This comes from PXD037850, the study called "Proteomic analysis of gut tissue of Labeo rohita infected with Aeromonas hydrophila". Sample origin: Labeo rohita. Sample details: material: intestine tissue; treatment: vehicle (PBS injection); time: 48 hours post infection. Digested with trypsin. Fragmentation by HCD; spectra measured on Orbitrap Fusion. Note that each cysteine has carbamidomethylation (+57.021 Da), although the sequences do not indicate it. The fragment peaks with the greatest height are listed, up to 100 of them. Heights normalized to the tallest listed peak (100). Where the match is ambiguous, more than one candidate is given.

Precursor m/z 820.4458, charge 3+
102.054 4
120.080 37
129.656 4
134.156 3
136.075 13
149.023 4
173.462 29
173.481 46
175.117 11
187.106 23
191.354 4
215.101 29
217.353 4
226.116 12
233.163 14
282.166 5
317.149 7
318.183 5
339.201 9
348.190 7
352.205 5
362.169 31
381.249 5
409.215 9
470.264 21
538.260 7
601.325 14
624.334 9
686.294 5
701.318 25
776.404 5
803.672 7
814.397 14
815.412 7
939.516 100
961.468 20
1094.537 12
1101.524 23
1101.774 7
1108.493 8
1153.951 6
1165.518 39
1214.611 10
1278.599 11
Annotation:
175.117	y1 +R
601.325	y5
939.516	y8 +PQL
470.264	y8(2+)
348.190	b3 +LAY
624.334	b5 +LY
1094.537	b10
339.201	internal IPQ
102.054	imm(E)
136.075	imm(Y)
Leading candidate: LAYLYLGDNALEAIPQLPESLR
Posterior probability: 0.90
Modifications: none; Formula: C113H179N27O34; Source protein: Mimecan (ROHU_022966, A0A498MSQ5); Position in protein: 212-233; Taxon: Labeo rohita